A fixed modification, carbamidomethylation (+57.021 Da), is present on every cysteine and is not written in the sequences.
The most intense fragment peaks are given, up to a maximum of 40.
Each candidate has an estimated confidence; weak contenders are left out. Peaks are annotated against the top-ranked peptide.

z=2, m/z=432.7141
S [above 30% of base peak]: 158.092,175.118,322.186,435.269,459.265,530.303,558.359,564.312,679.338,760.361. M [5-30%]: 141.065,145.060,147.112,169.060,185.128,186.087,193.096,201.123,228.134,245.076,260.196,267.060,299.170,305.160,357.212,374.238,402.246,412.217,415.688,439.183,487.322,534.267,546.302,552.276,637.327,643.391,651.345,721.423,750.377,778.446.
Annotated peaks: 175.118 y1; 322.186 y2; 435.269 y3; 564.312 y4; 679.338 y5; 750.377 y6; 186.087 b2; 305.160 y2-NH3; 546.302 y4-H2O; 169.060 b2-NH3; 158.092 a2; 245.076 internal DE
Call: NADELFR
Confidence: almost certain, 99%
Alternative assignments: none found
Mods: none
Cleavages seen: 6 of 6
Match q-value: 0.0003
Another precursor seems to contribute: SGYALNLK (2+), giving 145.060 b2; 147.112 y1; 260.196 y2; 374.238 y3; 487.322 y4; 558.359 y5; 721.423 y6; 778.446 y7

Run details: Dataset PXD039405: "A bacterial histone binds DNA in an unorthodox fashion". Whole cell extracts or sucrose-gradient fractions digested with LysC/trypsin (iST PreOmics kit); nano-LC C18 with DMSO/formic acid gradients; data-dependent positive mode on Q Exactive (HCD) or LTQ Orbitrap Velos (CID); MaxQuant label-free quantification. Conditions of this sample: organism: Bdellovibrio bacteriovorus; material: cells; extract: whole cell extract; method: Q Exactive, HCD, 120 min gradient. Enzyme: trypsin. Fragmented using HCD.